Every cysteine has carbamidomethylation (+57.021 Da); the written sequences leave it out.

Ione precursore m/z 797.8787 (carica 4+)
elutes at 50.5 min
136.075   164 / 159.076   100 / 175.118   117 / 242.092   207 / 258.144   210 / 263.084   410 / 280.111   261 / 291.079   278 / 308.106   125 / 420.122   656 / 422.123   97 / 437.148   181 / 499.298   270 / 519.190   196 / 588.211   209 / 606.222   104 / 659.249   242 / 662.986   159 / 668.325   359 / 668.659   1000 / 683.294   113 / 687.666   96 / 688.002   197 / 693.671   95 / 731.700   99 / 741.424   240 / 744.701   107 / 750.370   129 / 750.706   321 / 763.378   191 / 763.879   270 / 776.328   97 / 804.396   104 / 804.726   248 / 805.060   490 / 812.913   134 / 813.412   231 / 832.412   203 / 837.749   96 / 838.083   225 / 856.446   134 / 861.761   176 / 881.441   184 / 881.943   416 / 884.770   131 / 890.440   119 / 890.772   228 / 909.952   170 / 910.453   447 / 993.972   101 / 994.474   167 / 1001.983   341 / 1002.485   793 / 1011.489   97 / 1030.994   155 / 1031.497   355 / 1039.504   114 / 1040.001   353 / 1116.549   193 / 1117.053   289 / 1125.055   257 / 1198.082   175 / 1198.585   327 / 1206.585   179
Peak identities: y1+ +R at 175.12; y4+ +PIN at 499.30; y6+ +LE at 741.42; y7+ +D at 856.45; y12++ at 763.88; y13++ +V at 813.41; y14++ +H at 881.94; y15++ +G at 910.45; y19++ at 1117.05; y20++ +Y at 1198.59; y21+++ +V at 832.41; b2+ +CF at 308.11; b3+ +E at 437.15; y13-H2O++ at 804.40; y16-H2O++ at 994.47; a2+ at 280.11; internal VSA at 258.14; immonium Y at 136.08
Candidates, best first: {"CFEVSAVYGLGWGHVFN[Deamidated]HRDDLEPINR": "85%"}
Chemical formula: C143H206N40O42S | Precursor error: -2.4 ppm | Cleavages seen: 13 of 26 | Measured neutral mass: 3187.486 Da | Order not fixed by the main ion series: C1-F2, V4-A6, G9-W12, F16-D20, L22-E23, P24-N26

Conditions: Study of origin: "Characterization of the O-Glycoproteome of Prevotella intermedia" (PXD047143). The sample is from Prevotella intermedia ATCC 25611 = DSM 20706. Sample details: strain: ATCC 25611. Proteolysis was carried out with trypsin. The instrument used was Orbitrap Fusion Lumos.